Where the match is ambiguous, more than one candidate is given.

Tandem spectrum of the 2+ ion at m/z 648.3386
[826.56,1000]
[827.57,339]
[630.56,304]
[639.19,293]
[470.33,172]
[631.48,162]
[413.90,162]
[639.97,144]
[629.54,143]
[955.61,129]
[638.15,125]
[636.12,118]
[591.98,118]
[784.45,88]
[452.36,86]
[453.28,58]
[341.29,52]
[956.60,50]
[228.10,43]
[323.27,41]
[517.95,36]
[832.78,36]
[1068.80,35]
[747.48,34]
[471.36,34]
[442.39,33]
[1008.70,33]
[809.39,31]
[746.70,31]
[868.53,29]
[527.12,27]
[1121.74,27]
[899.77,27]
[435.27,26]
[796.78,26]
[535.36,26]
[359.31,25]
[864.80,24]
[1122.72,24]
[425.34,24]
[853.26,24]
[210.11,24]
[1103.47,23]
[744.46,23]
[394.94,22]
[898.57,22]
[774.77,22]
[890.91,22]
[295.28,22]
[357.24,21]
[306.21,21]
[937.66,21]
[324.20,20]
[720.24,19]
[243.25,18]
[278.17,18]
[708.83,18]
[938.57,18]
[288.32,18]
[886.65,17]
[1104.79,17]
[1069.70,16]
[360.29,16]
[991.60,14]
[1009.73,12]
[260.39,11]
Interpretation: [+42.0106]-ANLEPQNQALR (confidence 65%)
Neutral mass: 1294.663 Da
Explained peaks:
  288.32 y2
  359.31 y3
  826.56 y7
  413.90 y7^2+
  955.61 y8
  1068.80 y9
  591.98 y10^2+
  228.10 b2
  470.33 b4
  809.39 b7
  1008.70 b9
  1121.74 b10
  210.11 b2-H2O
  323.27 b3-H2O
  452.36 b4-H2O
  442.39 a4
  639.19 parent-H2O^2+
  471.36 b4 isotope
  827.57 y7 isotope
  956.60 y8 isotope
  1009.73 b9 isotope
  1069.70 y9 isotope
  1122.72 b10 isotope

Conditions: Species: Arabidopsis thaliana. Proteolysis: trypsin. The experiment used LTQ Orbitrap Velos as its mass spectrometer. Expect fragment mass errors of up to 0.5 m/z.